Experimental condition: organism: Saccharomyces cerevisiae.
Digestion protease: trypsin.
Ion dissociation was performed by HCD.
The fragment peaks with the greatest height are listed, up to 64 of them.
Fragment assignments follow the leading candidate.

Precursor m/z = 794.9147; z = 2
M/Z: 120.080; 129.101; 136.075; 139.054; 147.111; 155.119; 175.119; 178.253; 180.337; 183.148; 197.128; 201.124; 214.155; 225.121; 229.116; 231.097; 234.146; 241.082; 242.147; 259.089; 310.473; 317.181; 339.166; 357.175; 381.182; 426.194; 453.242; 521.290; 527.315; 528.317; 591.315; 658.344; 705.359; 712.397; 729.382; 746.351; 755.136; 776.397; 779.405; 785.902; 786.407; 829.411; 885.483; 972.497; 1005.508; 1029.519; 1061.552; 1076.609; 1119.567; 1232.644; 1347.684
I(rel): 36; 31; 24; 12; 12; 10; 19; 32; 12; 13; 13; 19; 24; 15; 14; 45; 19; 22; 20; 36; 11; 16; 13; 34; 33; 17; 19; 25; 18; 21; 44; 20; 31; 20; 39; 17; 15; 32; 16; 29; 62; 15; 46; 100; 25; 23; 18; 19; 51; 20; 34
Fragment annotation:
- 175.119: y1
- 521.290: y5
- 658.344: y6
- 729.382: y7
- 885.483: y9
- 972.497: y10
- 1119.567: y11
- 1232.644: y12
- 1347.684: y13
- 242.147: b2
- 357.175: b3
- 225.121: b2-NH3
- 339.166: b3-H2O
- 453.242: b4-NH3
- 214.155: a2
- 785.902: precursor-H2O²⁺
- 786.407: precursor-NH3²⁺
- 201.124: internal LD-CO
- 229.116: internal LD
- 120.080: imm(F)
Candidate: QLDLFSGVAHGFAAR
Est. probability: 99%
Modified residues: none; Formula: C72H109N21O20; Monoisotopic mass: 1587.8158 Da; Explained intensity: 49%; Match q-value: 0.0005; Observed mass: 1587.815 Da; Termini: one end was not made by the enzyme; Order taken from the database: Q1-L2, G7-V8, G11-A14